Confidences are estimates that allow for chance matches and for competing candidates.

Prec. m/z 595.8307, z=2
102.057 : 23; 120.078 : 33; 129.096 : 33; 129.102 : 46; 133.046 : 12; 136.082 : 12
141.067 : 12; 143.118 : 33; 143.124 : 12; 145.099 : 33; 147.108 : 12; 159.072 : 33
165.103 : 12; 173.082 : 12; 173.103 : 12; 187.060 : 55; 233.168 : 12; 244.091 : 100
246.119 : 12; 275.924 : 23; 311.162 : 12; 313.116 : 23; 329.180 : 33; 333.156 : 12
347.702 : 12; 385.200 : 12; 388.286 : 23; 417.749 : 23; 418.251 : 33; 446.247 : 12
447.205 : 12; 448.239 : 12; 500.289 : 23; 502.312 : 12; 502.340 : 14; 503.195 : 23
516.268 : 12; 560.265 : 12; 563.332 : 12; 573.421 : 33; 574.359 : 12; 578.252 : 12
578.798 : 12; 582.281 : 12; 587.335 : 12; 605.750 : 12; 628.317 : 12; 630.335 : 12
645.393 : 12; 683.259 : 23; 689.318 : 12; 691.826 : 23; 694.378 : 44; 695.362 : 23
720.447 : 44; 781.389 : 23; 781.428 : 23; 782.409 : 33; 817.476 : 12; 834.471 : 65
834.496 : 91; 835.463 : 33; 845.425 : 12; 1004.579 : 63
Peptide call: GEGINFANIKK
Match confidence: 99%
Also possible: n/a
Elemental formula: C53H87N15O16; Precursor mass error: +1.1 ppm; Backbone bonds with an ion: 7 of 10; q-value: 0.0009
Peak labels: 102.06 is Imm-E | 120.08 is Imm-F | 129.10 is y1-H2O | 147.11 is y1 | 159.07 is a2 | 244.09 is b3 | 333.16 is int. NFA | 388.29 is y3 | 417.75 is y7++ | 502.34 is y4 | 689.32 is b7 | 720.45 is y6 | 817.48 is y7-NH3 | 834.47 is y7 | 835.46 is y7 iso1 | 1004.58 is y9

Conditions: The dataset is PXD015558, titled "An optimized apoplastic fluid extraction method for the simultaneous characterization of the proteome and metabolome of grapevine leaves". Sample: Vitis vinifera. Recorded for this sample: material: leaf apoplastic fluid; extract: apoplastic proteins, methanol/ammonium acetate precipitated, in-gel trypsin digest. Protease: trypsin. The experiment used TripleTOF 6600 as its mass spectrometer.